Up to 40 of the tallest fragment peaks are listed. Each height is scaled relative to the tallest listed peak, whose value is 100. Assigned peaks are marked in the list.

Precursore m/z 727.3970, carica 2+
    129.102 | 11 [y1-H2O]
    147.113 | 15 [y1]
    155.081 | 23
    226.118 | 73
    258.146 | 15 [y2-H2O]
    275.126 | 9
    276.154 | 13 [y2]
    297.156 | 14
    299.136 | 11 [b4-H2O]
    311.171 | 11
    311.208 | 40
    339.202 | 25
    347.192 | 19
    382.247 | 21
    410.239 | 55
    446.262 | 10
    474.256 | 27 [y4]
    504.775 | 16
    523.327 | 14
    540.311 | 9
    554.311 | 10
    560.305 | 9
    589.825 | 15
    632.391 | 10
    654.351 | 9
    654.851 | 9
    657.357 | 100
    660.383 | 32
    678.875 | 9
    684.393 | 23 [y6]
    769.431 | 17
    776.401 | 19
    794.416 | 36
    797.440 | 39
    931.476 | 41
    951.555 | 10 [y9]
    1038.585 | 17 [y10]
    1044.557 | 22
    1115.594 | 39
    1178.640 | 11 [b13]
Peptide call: SGATVSGPIPLPTEK (90%)
Mods: none
Chemical formula: C64H108N16O22
Explained intensity: 17%
Backbone bonds with an ion: 6 of 14
Observed mass: 1452.779 Da
Order taken from the database: S1-V5, G7-I9, P10-L11, P12-T13

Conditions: Digestion was done with trypsin. Acquisition: HCD on Q Exactive HF.